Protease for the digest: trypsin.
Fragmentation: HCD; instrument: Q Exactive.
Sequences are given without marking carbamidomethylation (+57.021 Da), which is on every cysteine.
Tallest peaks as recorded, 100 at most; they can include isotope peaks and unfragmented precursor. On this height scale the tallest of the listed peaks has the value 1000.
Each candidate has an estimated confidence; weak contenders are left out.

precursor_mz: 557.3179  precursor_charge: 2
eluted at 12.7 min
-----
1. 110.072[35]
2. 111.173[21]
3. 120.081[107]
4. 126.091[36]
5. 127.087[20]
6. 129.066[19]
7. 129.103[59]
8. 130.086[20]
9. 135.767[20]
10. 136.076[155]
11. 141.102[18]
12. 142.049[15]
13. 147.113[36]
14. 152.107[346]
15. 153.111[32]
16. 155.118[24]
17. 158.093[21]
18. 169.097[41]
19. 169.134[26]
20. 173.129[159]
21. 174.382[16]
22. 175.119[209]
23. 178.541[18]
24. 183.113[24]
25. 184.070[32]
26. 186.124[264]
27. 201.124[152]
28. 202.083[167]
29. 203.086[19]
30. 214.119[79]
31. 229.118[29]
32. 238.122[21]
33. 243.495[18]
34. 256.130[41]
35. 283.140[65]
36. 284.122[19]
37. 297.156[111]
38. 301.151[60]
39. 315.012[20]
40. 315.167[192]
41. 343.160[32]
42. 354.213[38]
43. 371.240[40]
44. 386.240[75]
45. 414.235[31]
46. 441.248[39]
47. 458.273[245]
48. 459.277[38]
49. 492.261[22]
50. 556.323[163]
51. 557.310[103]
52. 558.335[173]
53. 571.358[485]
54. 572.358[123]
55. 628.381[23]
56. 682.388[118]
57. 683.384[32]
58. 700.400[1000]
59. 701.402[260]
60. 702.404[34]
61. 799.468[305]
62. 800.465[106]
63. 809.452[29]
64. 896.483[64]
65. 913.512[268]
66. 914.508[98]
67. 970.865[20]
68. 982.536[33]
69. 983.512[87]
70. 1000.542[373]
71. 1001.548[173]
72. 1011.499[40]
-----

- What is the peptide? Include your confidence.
  1) ISNVELSK[Crotonyl]R [secure]

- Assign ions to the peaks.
  y1-NH3 158.093, a2 173.129, y1 175.119, b2-H2O 183.113, internal-SN-H2O 184.070, internal-NV-CO 186.124, b2 201.124, internal-SN 202.083, internal-SN isotope 203.086, internal-NV 214.119, internal-VE 229.118, internal-SNV-H2O 283.140, b3-H2O 297.156, internal-SNV 301.151, b3 315.167, internal-NVE 343.160, y2-NH3 354.213, y2 371.240, a4 386.240, b4 414.235, y3-NH3 441.248, y3 458.273, y3 isotope 459.277, y8-NH3++ 492.261, y4 571.358, y4 isotope 572.358, y5-H2O 682.388, y5 700.400, y5 isotope 701.402, y5 2nd isotope 702.404, y6 799.468, y6 isotope 800.465, y7-NH3 896.483, y7 913.512, y7 isotope 914.508, y8-H2O 982.536, y8-NH3 983.512, y8 1000.542, y8 isotope 1001.548